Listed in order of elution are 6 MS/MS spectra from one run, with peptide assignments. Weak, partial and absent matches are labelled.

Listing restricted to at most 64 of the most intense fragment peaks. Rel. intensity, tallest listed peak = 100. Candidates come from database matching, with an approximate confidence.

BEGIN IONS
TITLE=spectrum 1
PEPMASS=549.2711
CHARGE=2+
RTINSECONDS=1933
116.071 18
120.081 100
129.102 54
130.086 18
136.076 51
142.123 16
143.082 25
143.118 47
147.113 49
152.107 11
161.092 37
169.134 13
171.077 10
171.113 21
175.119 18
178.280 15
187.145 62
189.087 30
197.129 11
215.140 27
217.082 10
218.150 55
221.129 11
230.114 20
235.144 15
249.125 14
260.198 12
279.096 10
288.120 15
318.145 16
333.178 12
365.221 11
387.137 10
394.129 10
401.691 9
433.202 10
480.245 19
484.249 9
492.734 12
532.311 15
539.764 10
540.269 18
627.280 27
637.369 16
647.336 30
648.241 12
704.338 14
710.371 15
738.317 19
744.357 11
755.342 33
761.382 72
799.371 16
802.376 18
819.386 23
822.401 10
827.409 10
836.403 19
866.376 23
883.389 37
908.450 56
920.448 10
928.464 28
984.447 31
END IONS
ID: LTQQM[Oxidation]FDAK
Reliability: 99%
Peak labels: 120.081 -> imm F, 129.102 -> y1-H2O, 130.086 -> y1-NH3, 147.113 -> y1, 187.145 -> a2, 197.129 -> b2-H2O, 215.140 -> b2, 218.150 -> y2, 333.178 -> y3, 433.202 -> y7-H2O++, 480.245 -> y4, 540.269 -> precursor-H2O++, 627.280 -> y5, 738.317 -> y6-NH3, 755.342 -> y6, 866.376 -> y7-NH3, 920.448 -> y8-CH4SO, 984.447 -> y8

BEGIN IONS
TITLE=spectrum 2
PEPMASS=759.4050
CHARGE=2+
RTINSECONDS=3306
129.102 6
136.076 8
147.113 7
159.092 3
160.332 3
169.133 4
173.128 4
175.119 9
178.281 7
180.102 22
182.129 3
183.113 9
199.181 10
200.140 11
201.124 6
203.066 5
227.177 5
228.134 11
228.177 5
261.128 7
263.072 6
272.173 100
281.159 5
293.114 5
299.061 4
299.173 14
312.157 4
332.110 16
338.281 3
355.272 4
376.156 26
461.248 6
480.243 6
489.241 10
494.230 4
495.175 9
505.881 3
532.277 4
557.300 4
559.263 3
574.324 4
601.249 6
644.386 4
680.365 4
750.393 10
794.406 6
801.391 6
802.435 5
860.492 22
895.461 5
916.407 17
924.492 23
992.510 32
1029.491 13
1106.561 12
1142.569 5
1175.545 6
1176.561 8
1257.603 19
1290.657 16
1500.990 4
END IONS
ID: QVALNPTNTVFDAK
Reliability: 99%
Peak labels: 129.102 -> y1-H2O, 147.113 -> y1, 200.140 -> a2, 201.124 -> y2-NH3, 228.134 -> b2, 281.159 -> b3-H2O, 299.173 -> b3, 480.243 -> y4, 680.365 -> y6, 750.393 -> precursor-H2O++, 794.406 -> y7, 895.461 -> y8, 992.510 -> y9, 1106.561 -> y10, 1290.657 -> y12

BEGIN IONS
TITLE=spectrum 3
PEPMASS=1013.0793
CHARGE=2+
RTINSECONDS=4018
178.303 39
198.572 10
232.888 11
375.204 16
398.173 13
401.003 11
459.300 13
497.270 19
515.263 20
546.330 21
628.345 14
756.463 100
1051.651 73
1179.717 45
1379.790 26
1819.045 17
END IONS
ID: FVQGTIAEGAPVVPISAQLK
Reliability: 90%
Peak labels: 375.204 -> b3, 459.300 -> y4, 497.270 -> int PISAQ, 515.263 -> b5-H2O, 546.330 -> y5, 628.345 -> b6-H2O, 756.463 -> y7, 1051.651 -> y10, 1179.717 -> y12, 1379.790 -> y14

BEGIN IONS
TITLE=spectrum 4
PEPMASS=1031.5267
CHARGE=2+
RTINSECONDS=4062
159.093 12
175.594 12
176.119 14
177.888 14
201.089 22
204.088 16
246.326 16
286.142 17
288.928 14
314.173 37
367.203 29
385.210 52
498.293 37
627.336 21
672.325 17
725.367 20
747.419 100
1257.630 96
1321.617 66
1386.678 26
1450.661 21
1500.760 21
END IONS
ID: EAIALLEPM[Oxidation]TNDPVNYVR as its M+1 isotope
Reliability: 90%
Peak labels: 201.089 -> b2, 314.173 -> b3, 367.203 -> b4-H2O, 385.210 -> b4, 498.293 -> b5, 747.419 -> y6, 1257.630 -> y11-CH4SO, 1321.617 -> y11, 1386.678 -> y12-CH4SO, 1450.661 -> y12

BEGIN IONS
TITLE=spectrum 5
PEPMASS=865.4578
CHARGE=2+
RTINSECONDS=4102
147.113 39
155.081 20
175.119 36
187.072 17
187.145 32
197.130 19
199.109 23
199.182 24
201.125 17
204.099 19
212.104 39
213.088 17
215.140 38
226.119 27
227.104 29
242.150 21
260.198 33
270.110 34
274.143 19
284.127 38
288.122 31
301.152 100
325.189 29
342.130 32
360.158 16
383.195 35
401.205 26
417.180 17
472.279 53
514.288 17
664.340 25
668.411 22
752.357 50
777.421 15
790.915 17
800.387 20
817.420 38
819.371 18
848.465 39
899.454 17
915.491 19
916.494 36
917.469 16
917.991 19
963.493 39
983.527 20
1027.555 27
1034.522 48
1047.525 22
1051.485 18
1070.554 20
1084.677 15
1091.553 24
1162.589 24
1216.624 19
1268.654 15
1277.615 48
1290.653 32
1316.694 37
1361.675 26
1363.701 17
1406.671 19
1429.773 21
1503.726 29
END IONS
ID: DATLLVFANKQDLPNA
Reliability: 99%
Peak labels: 187.072 -> b2, 204.099 -> y2, 270.110 -> b3-H2O, 284.127 -> y3-NH3, 288.122 -> b3, 301.152 -> y3, 325.189 -> int LPN, 383.195 -> b4-H2O, 401.205 -> b4, 514.288 -> b5, 899.454 -> y8, 1216.624 -> y11, 1316.694 -> b12, 1429.773 -> b13

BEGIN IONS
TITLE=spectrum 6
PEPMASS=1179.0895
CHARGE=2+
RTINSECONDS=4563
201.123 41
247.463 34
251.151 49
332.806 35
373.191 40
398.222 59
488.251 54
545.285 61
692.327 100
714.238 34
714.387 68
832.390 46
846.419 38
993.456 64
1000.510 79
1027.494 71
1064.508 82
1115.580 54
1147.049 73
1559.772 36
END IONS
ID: LHFFM[Oxidation]PGFAPLTSRGSQQYR as its M+1 isotope
Reliability: 60%
Close rivals: LHFFM[Oxidation]PGFAPLTSRGSQ[Deamidated]QYR (5%); LHFFM[Oxidation]PGFAPLTSRGSQQ[Deamidated]YR (5%)
Peak labels for the leading candidate: 251.151 -> b2, 373.191 -> int PGFA, 398.222 -> b3, 545.285 -> b4, 692.327 -> b5, 993.456 -> b8, 1000.510 -> b9-CH4SO, 1064.508 -> b9

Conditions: Proteins were subjected to digestion with trypsin. For these measurements the instrument was Orbitrap Fusion Lumos.